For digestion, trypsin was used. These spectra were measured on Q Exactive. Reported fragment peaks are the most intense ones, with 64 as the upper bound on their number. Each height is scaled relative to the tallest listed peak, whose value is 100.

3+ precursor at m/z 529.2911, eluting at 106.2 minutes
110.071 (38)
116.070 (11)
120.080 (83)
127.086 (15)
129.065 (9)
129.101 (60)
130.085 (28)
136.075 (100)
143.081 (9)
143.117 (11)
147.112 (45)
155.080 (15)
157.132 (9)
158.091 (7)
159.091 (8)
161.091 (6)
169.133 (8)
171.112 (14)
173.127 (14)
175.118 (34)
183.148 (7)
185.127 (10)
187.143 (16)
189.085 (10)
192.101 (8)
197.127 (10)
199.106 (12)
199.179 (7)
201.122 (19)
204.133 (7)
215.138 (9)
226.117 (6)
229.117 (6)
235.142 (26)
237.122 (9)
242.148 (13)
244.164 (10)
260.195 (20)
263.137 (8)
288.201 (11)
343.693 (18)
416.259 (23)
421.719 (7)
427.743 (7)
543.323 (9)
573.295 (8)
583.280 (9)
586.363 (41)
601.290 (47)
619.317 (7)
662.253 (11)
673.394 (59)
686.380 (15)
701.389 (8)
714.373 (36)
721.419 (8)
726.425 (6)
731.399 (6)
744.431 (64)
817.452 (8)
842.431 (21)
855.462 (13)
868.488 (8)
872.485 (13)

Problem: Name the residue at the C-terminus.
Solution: Arginine, symbol R.

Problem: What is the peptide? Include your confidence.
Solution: DLRDTLQASGLQLR, probability 99%

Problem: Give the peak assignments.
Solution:
158.091,y1-NH3
175.118,y1
201.122,a2
229.117,b2
288.201,y2
416.259,y3
421.719,b7²⁺
427.743,y8-H2O²⁺
573.295,a5
583.280,b5-H2O
586.363,y5
601.290,b5
673.394,y6
686.380,a6
714.373,b6
726.425,y7-H2O
744.431,y7
842.431,b7
855.462,y8-NH3
872.485,y8

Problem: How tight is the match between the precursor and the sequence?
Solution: A theoretical m/z of 529.2934 puts the error at -4.3 ppm.

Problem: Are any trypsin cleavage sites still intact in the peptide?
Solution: 1 altogether: after R3.

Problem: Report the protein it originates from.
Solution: Poly [ADP-ribose] polymerase (parp4, A0A671Z2W0), residues 243 to 256.